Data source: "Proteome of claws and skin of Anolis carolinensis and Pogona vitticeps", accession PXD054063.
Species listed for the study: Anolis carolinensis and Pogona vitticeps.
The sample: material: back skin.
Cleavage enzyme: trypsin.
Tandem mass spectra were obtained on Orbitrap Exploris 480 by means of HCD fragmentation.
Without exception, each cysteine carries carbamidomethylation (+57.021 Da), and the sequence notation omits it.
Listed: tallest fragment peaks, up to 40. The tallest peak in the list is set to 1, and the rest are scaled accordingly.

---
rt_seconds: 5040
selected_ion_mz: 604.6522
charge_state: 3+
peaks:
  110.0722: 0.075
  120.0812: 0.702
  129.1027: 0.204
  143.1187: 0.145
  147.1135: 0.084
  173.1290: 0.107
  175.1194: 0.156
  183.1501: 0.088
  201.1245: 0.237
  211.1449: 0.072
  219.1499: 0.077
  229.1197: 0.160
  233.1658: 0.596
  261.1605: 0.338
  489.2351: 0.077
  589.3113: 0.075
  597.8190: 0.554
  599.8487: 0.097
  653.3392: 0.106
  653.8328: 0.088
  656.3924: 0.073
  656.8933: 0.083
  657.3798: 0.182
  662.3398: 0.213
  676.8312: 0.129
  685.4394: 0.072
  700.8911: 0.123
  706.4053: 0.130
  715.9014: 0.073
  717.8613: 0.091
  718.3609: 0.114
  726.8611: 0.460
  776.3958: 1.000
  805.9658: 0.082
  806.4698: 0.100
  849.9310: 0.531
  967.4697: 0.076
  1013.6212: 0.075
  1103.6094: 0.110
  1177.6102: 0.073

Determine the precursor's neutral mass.
From (m/z − 1.00728) × 3 we get 1810.935 Da.

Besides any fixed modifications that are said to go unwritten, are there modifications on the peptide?
No.

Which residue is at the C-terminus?
Residue: arginine (R).

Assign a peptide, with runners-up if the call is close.
- IFVEEPIYDEFVRR	99%

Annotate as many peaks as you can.
120.0812 is F immonium; 175.1194 is y1; 183.1501 is PI-CO internal; 201.1245 is VE-CO internal; 211.1449 is PI internal; 229.1197 is VE internal; 233.1658 is a2; 261.1605 is b2; 489.2351 is PIYD internal; 589.3113 is y9-NH3++; 597.8190 is y9++; 653.3392 is y10-H2O++; 653.8328 is y10-NH3++; 662.3398 is y10++; 706.4053 is y5; 717.8613 is y11-H2O++; 718.3609 is y11-H2O++ isotope; 726.8611 is y11++; 776.3958 is y12++; 849.9310 is y13++; 967.4697 is y7-NH3; 1177.6102 is y9-NH3

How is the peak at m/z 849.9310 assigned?
Ion y13++ is the peak at m/z 849.9310: the last 13 residues (FVEEPIYDEFVRR), charge 2+.

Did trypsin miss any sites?
Yes: after R13 (1 in all).

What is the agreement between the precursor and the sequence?
theoretical_mz=604.6491; error=+5.2 ppm.